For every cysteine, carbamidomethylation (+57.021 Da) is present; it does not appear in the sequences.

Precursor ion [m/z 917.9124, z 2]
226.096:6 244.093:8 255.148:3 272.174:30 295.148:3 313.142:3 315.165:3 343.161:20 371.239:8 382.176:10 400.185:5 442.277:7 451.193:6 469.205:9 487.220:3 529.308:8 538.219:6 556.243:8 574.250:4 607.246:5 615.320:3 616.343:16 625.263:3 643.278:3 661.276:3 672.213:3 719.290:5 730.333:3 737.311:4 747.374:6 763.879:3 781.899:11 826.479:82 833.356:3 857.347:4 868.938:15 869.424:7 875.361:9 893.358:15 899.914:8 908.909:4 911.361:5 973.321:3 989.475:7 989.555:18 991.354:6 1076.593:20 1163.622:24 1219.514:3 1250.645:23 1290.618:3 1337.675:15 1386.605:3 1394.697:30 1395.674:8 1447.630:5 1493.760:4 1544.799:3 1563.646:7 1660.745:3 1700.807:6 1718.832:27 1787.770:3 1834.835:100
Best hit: SSS(+79.97)VGSSSSYPISSAVPR (confidence 70%); S(+79.97)SSVGSSSSYPISSAVPR (confidence 20%); SS(+79.97)SVGSSSSYPISSAVPR (confidence 10%)
Too few site-determining ions to place the modification firmly.
Protein: Plectin (Plec, P30427)
Observed mass: 1833.810 Da
Fragment matches, taking the likeliest candidate: 244.093 b3-H3PO4, 255.148 y2-NH3, 272.174 y2, 343.161 b4-H3PO4, 371.239 y3, 400.185 b5-H3PO4, 442.277 y4, 487.220 b6-H3PO4, 529.308 y5, 574.250 b7-H3PO4, 616.343 y6, 661.276 b8-H3PO4, 672.213 b7, 747.374 y15++, 781.899 y16-H3PO4++, 826.479 y8, 868.938 precursor-H3PO4++, 908.909 precursor-H2O++, 911.361 b10-H3PO4, 989.555 y9, 991.354 b10-H2O, 1076.593 y10, 1163.622 y11, 1250.645 y12, 1337.675 y13, 1394.697 y14, 1493.760 y15, 1563.646 b16, 1660.745 y16, 1834.835 precursor

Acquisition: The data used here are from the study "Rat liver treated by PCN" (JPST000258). Sample species: Rattus rattus. The protease here was trypsin. Which instrument? TripleTOF 5600.